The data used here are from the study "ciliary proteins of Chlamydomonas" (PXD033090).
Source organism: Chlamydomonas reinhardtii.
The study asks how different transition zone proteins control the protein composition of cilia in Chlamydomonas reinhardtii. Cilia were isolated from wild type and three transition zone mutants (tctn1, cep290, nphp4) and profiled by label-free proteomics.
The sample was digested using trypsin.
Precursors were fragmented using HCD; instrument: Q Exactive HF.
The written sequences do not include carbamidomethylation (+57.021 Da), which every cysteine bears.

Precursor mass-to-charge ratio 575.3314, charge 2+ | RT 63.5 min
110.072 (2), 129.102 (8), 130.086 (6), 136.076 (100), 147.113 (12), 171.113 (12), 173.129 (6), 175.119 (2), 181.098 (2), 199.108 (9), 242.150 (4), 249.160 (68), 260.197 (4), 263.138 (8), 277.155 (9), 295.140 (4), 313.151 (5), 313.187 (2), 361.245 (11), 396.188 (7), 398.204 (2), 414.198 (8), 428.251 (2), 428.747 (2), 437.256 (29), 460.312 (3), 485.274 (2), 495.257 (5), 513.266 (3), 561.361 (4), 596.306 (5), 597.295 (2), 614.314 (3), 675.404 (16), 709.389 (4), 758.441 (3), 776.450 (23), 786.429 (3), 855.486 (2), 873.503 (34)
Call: YLPTNTVTLK (firm, 99%)
Mods: none
Monoisotopic mass: 1148.6441 Da
Explained intensity: 87%
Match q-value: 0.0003
Protein: Protein Flattop homolog (CFAP126, A8IVJ1)
Species: Chlamydomonas reinhardtii
Observed mass: 1148.648 Da
Fragment annotation: 129.102 [y_1-H2O+], 130.086 [y_1-NH3+], 136.076 [Y immonium], 147.113 [y_1+], 171.113 [int. PT-CO], 181.098 [int. PT-H2O], 199.108 [int. PT], 249.160 [a_2+], 260.197 [y_2+], 277.155 [b_2+], 295.140 [int. PTN-H2O], 313.151 [int. PTN], 361.245 [y_3+], 414.198 [int. PTNT], 428.251 [y_8-H2O++], 428.747 [y_8-NH3++], 437.256 [y_8++], 460.312 [y_4+], 513.266 [int. PTNTV], 561.361 [y_5+], 614.314 [int. PTNTVT], 675.404 [y_6+], 758.441 [y_7-H2O+], 776.450 [y_7+], 855.486 [y_8-H2O+], 873.503 [y_8+]